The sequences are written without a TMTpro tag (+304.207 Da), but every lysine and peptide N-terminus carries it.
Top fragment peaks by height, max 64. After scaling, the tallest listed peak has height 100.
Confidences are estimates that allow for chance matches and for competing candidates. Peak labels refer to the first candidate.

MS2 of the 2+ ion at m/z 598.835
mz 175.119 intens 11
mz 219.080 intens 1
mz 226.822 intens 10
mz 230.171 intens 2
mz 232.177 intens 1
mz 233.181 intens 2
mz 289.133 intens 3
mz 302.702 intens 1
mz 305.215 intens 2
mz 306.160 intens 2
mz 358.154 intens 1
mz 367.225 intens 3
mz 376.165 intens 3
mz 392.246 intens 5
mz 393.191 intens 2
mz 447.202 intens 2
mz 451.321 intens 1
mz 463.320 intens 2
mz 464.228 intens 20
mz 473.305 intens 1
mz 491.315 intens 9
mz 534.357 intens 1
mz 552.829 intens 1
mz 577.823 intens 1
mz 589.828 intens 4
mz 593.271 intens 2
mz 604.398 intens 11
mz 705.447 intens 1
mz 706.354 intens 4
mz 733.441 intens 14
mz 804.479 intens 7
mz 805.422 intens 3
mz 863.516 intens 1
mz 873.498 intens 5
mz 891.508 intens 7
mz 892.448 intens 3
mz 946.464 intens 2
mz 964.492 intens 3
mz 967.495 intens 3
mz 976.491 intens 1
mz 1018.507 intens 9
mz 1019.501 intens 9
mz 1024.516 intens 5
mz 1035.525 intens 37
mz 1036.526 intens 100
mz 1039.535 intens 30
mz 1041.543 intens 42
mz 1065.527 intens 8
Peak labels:
m/z 175.119: y_1
m/z 306.160: y_2
m/z 393.191: y_3
m/z 464.228: y_4
m/z 593.271: y_5
m/z 706.354: y_6
m/z 805.422: y_7
m/z 392.246: b_1
m/z 491.315: b_2
m/z 604.398: b_3
m/z 733.441: b_4
m/z 804.479: b_5
m/z 891.508: b_6
m/z 289.133: y_2-17
m/z 376.165: y_3-17
m/z 447.202: y_4-17
m/z 473.305: b_2-18
m/z 873.498: b_6-18
m/z 463.320: a_2
m/z 705.447: a_4
m/z 863.516: a_6
m/z 589.828: parent-18(2+)
m/z 305.215: tag ion
Possible peptides:
#1 SVIEASMR, secure, 99%
Calculated monoisotopic mass: 1195.6555 Da
Intensity explained: 31%
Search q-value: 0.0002
Protein: Uncharacterized protein (Bd1160, Q6MNS7)
Organism: Bdellovibrio bacteriovorus
Observed mass: 1195.655 Da
Order taken from the database: none

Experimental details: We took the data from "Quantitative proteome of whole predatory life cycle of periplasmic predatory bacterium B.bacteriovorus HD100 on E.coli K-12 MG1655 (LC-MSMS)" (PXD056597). Taxonomy: Bdellovibrio bacteriovorus HD100. Sample details: strain: HD100 and K-12 MG1655; material: cell pellet; genotype: wild type; medium: Ca/HEPES buffer. The protein sample was treated with trypsin for digestion. Measurements were performed with Orbitrap Fusion Lumos as the instrument.